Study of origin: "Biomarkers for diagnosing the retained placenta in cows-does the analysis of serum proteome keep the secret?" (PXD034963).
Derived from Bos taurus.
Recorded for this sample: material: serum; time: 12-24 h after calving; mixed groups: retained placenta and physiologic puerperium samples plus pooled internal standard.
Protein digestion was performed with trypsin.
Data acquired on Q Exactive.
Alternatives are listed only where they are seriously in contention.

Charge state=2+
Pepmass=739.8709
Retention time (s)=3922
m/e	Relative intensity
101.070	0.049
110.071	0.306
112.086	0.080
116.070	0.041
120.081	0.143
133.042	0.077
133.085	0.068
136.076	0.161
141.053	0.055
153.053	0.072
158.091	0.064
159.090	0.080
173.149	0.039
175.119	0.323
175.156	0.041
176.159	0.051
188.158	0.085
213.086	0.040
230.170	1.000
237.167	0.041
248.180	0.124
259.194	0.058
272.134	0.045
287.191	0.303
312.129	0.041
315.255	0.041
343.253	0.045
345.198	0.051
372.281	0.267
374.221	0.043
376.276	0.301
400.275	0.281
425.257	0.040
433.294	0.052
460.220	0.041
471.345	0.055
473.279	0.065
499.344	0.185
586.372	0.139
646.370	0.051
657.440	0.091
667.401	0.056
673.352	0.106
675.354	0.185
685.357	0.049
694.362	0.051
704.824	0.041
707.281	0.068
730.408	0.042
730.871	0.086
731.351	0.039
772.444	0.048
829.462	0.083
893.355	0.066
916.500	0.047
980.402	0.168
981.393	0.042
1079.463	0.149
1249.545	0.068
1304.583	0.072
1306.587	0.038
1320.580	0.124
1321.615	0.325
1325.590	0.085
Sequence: (tmt)-GIVSWGSGC(cam)GNR (confidence 0.99)
Share of listed intensity explained: 52%; Protein: Coagulation factor XII (F12, P98140); Measured neutral mass: 1477.727 Da; Residues whose order the peaks leave open: G8-N11
Interpreted peaks: y1+ at 175.119, y7+ at 707.281, y8+ at 893.355, y9+ at 980.402, y10+ at 1079.463, b1+ at 287.191, b2+ at 400.275, b3+ at 499.344, b4+ at 586.372, b5+ at 772.444, b6+ at 829.462, b7+ at 916.500, y1-NH3+ at 158.091, y2-NH3+ at 272.134, a1+ at 259.194, a2+ at 372.281, a3+ at 471.345, prec-H2O++ at 730.871, prec-NH3++ at 731.351, imm. R-NH3 at 112.086, imm. C(cam) at 133.042, imm. W at 159.090, tag ion at 230.170